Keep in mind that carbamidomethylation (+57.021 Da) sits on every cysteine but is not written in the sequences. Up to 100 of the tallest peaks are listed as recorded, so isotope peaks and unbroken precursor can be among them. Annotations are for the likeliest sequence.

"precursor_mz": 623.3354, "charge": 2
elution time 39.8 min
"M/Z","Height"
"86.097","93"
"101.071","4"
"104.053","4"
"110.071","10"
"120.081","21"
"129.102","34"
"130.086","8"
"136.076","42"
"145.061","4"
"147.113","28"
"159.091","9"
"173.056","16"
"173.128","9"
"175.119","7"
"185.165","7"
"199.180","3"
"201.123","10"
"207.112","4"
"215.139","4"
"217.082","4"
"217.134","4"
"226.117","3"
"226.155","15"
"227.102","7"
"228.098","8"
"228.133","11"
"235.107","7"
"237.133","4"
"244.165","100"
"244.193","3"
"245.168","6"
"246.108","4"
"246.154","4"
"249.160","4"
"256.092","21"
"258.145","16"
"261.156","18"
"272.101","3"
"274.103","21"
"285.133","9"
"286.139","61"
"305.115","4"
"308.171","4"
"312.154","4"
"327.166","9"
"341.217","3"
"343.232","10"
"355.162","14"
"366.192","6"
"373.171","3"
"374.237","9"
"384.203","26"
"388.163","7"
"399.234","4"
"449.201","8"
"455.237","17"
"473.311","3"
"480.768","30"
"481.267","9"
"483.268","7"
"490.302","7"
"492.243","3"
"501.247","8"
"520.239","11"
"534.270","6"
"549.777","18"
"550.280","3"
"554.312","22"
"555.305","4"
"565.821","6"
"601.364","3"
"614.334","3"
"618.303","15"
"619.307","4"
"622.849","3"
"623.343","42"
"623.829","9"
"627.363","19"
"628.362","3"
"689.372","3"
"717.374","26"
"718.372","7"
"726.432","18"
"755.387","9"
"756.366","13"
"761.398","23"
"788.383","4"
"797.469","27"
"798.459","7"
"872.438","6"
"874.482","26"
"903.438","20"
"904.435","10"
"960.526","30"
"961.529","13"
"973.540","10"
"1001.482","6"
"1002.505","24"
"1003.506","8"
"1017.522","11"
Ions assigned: y_1 at 147.11; y_2 at 244.17; y_3 at 343.23; y_4 at 490.30; y_5 at 627.36; y_6 at 726.43; y_7 at 797.47; y_7 2+ at 399.23; y_8 at 960.53; y_8 2+ at 480.77; y_10 2+ at 565.82; b_2 at 173.06; b_3 at 286.14; b_4 at 449.20; b_5 at 520.24; b_7 at 756.37; b_8 at 903.44; b_9 at 1002.51; y_1-H2O at 129.10; y_1-NH3 at 130.09; y_2-H2O at 226.16; a_2 at 145.06; a_3 at 258.15; a_5 at 492.24; precursor-H2O 2+ at 614.33; YA-CO internal at 207.11; YA internal at 235.11; VH internal at 237.13; HF internal at 285.13; AVH internal at 308.17; VHF internal at 384.20; AVHF internal at 455.24; VHFV internal at 483.27; Imm-L/I at 86.10; Imm-H at 110.07; Imm-F at 120.08; Imm-Y at 136.08; y_2 13C at 245.17; y_8 2+ 13C at 481.27; y_5 13C at 628.36; b_8 13C at 904.44; y_8 13C at 961.53; b_9 13C at 1003.51
Likeliest peptide: DGLYAVHFVPK, 0.99
Elemental formula: C60H88N14O15
Monoisotopic mass: 1244.6554 Da
Precursor mass error: +0.7 ppm
Explained intensity: 61%
Bonds covered: 10 of 10
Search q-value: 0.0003
Taxon: Psylliodes chrysocephalus
Likely also present: DGTVLCQVINK (2+, m/z 623.83): y_2 at 261.16; b_3 at 274.10; b_4 at 373.17; y_3 at 374.24; y_4 at 473.31; y_5 at 601.36; y_6 at 761.40; y_7 at 874.48

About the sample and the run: The sample comes from Psylliodes chrysocephalus. Peptides were generated by digestion with trypsin. Fragmentation by HCD; spectra measured on Q Exactive.